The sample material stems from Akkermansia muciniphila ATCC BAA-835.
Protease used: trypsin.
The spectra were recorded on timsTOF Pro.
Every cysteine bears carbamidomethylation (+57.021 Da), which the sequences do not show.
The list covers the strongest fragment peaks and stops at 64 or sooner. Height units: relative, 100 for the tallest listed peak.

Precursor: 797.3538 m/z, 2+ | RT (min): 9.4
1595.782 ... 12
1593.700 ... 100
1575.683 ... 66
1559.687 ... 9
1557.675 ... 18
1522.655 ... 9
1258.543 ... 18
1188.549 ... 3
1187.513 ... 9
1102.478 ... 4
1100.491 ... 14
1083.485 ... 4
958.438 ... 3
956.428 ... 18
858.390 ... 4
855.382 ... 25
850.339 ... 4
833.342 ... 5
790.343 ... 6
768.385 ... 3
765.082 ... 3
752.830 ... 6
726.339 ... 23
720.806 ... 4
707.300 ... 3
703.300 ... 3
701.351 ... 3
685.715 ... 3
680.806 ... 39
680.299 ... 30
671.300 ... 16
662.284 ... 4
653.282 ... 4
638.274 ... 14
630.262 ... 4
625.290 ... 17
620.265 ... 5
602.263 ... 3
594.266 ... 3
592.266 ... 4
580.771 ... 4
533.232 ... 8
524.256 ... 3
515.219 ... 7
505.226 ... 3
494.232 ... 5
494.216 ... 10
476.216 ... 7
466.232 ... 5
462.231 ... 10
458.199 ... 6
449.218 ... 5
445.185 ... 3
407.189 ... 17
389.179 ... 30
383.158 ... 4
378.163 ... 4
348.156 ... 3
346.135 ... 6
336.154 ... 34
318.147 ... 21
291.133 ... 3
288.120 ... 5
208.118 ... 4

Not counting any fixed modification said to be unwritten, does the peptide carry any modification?
No modifications to list.

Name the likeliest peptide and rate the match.
1. AYTASGSTETYTDAR: 99%

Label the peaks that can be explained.
288.12 = int. TDA, 318.15 = b3-H2O, 336.15 = b3, 389.18 = b4-H2O, 407.19 = b4, 462.23 = y4, 476.22 = b5-H2O, 533.23 = b6-H2O, 594.27 = y11++, 620.27 = b7-H2O, 625.29 = y5, 638.27 = b7, 671.30 = y13-H2O++, 680.30 = y13++, 680.81 = y13++ M+1, 726.34 = y6, 752.83 = y14-H2O++, 855.38 = y7, 956.43 = y8, 1100.49 = y10, 1187.51 = y11, 1258.54 = y12, 1522.66 = y14, 1593.70 = precursor

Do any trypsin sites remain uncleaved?
It has none.